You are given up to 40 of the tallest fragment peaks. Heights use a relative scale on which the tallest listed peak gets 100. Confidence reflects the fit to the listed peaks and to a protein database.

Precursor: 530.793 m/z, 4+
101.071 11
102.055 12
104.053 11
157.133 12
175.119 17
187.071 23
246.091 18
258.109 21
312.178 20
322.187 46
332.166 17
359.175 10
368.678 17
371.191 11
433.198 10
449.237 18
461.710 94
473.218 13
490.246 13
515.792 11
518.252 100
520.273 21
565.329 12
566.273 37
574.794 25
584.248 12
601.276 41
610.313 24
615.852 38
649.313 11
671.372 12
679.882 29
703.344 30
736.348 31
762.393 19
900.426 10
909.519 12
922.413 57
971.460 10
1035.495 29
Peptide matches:
1. DFRFPVQTVIRPNLDFR - 99%
Mods: none
Formula: C98H150N28O25
Calculated monoisotopic mass: 2119.1327 Da
Backbone bonds with an ion: 8 of 16
Taxon: Akkermansia muciniphila
Observed mass: 2119.143 Da
Order not fixed by the main ion series: D1-F4, I10-D15
Fragment assignments: 101.071 (imm Q), 175.119 (y(1)), 322.187 (y(2)), 332.166 (b(5) 2+), 515.792 (y(8) 2+), 565.329 (y(9) 2+), 566.273 (b(4)), 615.852 (y(10) 2+), 671.372 (b(11)-H2O 2+), 679.882 (y(11) 2+), 762.393 (b(6))
Likely also present: MNINQLGEAILGESEAHHR (4+, m/z 530.52): 246.091 (b(2)), 312.178 (y(2)), 359.175 (b(3)), 449.237 (y(3)), 473.218 (b(4)), 520.273 (y(4)), 601.276 (b(5)), 649.313 (y(5)), 736.348 (y(6)), 900.426 (b(8)), 922.413 (y(8)), 971.460 (b(9)), 1035.495 (y(9))

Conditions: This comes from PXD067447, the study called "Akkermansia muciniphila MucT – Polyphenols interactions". The origin of the sample is Akkermansia muciniphila ATCC BAA-835. Experimental condition: strain: MucT (ATCC BAA-835); material: cells; medium: basal medium; treatment: vehicle control; time: 12 h. The digesting enzyme was trypsin. Fragmentation: HCD; instrument: Orbitrap Exploris 480.